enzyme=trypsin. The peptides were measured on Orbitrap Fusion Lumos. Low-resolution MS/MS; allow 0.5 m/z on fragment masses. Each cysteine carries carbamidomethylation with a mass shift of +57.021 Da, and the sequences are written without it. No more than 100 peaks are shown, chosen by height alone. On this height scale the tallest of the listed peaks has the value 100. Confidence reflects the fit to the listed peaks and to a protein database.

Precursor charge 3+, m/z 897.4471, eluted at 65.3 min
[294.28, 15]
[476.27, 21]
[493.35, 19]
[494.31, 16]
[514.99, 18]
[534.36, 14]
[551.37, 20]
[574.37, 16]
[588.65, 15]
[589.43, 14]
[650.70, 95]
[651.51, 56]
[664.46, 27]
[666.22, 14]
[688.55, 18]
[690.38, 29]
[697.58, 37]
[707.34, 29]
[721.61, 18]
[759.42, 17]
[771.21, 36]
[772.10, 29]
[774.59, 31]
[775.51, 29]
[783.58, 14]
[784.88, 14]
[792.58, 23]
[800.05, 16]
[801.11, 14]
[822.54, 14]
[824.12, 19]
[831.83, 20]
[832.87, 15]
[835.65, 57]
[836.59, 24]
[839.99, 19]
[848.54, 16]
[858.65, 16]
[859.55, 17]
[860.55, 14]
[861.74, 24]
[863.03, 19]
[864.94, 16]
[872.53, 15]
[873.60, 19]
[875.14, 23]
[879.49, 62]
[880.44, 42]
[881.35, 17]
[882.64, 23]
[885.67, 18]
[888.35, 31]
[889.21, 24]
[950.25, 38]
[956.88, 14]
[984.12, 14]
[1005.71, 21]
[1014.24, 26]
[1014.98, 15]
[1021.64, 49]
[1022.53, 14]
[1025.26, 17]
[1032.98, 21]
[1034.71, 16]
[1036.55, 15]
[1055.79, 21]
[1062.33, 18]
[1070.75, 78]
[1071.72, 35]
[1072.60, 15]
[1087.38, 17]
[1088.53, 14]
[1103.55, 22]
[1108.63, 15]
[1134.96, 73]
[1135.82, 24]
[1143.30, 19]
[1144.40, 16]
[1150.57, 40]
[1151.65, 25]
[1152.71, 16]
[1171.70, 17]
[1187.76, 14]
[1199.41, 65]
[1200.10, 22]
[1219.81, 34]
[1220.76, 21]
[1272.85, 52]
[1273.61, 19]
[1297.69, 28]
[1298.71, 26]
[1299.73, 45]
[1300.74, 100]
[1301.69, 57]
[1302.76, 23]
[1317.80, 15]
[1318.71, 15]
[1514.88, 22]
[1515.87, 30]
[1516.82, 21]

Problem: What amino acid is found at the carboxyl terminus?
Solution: Lysine (K)

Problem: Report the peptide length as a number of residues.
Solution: A total of 23 residues.

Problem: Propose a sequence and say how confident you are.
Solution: KRLEGGSSNVFSMFEQTQIQEFK
Estimated confidence: firm

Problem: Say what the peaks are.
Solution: 294.28 [y2], 514.99 [b10^2+], 534.36 [y4-NH3], 551.37 [y4], 588.65 [b11^2+], 664.46 [y5], 697.58 [b13^2+], 771.21 [b14^2+], 792.58 [y6], 831.83 [y13^2+], 835.65 [b15^2+], 950.25 [b17^2+], 1014.24 [b18^2+], 1021.64 [y8], 1022.53 [y8 isotope], 1070.75 [b19^2+], 1134.96 [b20^2+], 1150.57 [y9], 1151.65 [y9 isotope], 1199.41 [b21^2+], 1272.85 [b22^2+], 1297.69 [y10], 1298.71 [y10 isotope], 1515.87 [y12], 1516.82 [y12 isotope]

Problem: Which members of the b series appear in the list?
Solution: b10, b11, b13, b14, b15, b17, b18, b19, b20, b21 and b22.

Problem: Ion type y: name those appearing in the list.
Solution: y2, y4, y5, y6, y8, y9, y10, y12 and y13.